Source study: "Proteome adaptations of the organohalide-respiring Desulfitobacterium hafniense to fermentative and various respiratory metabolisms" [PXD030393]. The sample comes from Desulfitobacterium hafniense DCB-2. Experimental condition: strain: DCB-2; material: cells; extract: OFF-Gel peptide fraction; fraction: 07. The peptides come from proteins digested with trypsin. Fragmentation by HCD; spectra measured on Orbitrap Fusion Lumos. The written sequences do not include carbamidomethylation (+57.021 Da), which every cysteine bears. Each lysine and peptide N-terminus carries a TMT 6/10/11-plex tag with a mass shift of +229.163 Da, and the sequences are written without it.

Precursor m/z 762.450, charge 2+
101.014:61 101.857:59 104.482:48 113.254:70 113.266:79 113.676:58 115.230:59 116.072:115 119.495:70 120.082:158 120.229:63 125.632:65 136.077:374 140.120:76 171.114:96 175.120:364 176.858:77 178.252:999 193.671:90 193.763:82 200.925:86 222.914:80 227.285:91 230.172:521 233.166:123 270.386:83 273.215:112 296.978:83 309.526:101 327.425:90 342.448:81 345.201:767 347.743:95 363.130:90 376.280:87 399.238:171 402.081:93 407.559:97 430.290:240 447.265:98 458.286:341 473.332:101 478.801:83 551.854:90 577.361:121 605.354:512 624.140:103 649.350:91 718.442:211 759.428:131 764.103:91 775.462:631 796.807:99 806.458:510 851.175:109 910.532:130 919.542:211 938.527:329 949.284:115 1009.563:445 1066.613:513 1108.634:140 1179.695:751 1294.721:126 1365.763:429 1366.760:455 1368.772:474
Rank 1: DLFLGYAVAGLR
P(correct): 99%
Modified residues: only the fixed ones | Theoretical neutral mass: 1522.8711 Da | Share of listed intensity explained: 55% | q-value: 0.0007 | Taxon: Desulfitobacterium hafniense | Observed mass: 1522.885 Da | Order taken from the database: A9-L11
Peak annotations: 120.082 (imm(F)) | 136.077 (imm(Y)) | 171.114 (int(LG)) | 175.120 (y1) | 230.172 (intact tag) | 345.201 (b1) | 399.238 (y4-17) | 430.290 (a2) | 458.286 (b2) | 577.361 (a3) | 605.354 (b3) | 718.442 (b4) | 775.462 (b5) | 806.458 (y8) | 910.532 (a6) | 919.542 (y9) | 938.527 (b6) | 1009.563 (b7) | 1066.613 (y10) | 1108.634 (b8) | 1179.695 (y11)